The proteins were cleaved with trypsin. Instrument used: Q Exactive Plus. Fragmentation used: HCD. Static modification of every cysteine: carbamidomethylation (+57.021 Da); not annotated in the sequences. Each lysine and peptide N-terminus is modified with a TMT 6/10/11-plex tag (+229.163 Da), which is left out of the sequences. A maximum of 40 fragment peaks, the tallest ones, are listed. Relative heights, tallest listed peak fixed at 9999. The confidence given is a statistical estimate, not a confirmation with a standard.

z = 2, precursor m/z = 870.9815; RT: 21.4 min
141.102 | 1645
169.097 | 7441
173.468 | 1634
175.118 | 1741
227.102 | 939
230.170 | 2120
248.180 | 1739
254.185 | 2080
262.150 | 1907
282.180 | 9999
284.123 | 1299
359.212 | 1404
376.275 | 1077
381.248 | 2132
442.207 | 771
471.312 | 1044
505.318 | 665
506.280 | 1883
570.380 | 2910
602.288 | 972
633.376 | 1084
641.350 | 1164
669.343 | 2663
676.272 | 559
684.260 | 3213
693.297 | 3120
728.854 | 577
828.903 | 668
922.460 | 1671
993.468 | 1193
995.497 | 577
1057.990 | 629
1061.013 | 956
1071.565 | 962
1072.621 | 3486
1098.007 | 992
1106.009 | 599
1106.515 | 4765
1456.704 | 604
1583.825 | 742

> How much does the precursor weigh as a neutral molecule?
1739.948 Da, i.e. (m/z − 1.00728) × 2.

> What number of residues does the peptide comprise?
A total of 10 residues.

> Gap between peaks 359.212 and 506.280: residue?
The observed gap, 147.068, agrees with the residue mass of phenylalanine (F), 147.068.

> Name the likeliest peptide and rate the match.
  EFYPQTIQEK (99%)

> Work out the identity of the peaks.
230.170 (tag ion); 359.212 (b1); 376.275 (y1); 505.318 (y2); 506.280 (b2); 633.376 (y3); 641.350 (a3); 669.343 (b3); 995.497 (b6); 1072.621 (y7)

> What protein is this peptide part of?
Glycerol-3-phosphate dehydrogenase [NAD(+)] (CTHT_0056030, G0SC59, Chaetomium thermophilum), residues 304 to 313.

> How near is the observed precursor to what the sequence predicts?
A theoretical m/z of 870.9823 puts the error at -0.9 ppm.

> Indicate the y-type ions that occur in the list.
y1, y2, y3 and y7.

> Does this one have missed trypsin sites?
None were missed.